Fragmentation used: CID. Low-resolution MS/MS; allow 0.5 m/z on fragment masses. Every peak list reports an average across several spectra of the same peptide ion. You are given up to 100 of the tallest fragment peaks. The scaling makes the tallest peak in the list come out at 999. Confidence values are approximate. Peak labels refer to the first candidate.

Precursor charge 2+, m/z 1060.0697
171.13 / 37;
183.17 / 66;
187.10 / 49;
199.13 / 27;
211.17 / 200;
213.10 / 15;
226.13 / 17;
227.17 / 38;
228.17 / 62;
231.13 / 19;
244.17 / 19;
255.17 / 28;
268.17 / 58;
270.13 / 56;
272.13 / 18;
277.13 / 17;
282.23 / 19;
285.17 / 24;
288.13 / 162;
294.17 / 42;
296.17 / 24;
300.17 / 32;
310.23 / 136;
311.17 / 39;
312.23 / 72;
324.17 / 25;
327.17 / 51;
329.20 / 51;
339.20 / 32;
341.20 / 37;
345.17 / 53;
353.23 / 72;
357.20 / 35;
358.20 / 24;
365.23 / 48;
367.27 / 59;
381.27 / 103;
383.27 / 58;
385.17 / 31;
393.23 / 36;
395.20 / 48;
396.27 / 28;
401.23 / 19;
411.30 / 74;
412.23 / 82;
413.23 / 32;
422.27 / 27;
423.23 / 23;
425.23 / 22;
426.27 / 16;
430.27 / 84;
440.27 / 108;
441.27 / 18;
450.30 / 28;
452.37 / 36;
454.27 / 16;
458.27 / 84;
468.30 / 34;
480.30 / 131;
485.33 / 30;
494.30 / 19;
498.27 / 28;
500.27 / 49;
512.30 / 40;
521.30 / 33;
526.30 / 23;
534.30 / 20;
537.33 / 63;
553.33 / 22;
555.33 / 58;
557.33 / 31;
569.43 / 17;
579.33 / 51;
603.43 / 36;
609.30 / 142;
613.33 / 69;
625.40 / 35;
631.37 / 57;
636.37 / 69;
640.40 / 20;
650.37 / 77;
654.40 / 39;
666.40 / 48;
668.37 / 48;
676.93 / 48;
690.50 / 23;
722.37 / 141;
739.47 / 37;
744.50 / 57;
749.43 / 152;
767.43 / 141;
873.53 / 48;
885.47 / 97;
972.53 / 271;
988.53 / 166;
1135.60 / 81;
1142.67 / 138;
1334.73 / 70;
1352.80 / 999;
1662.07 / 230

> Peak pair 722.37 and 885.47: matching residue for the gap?
The residue mass of tyrosine (Y) is 163.06, which matches the gap of 163.10.

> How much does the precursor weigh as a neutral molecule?
A neutral mass of 2118.125 Da follows from (m/z − 1.00728) × 2.

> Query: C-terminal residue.
Lysine, K.

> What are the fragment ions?
171.13 b2 | 211.17 b3-NH3 | 228.17 b3 | 329.20 a4 | 339.20 b4-H2O | 357.20 b4 | 365.23 y3 | 430.27 a5 | 440.27 b5-H2O | 458.27 b5 | 480.30 y4 | 537.33 b6-H2O | 555.33 b6 | 609.30 y5 | 640.40 a7 | 650.37 b7-H2O | 668.37 b7 | 676.93 y12^2 | 722.37 y6 | 739.47 a8 | 749.43 b8-H2O | 767.43 b8 | 885.47 y7 | 972.53 y8 | 1142.67 y10 | 1334.73 y12-H2O | 1352.80 y12 | 1662.07 y15

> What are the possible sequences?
{"GIGETPIVPLGISYIEDFAK": 0.98}

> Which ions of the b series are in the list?
b2, b3, b4, b5, b6, b7 and b8.

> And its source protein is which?
Solute carrier organic anion transporter family member 1A1 (Slco1a1, P46720), residues 169 to 188.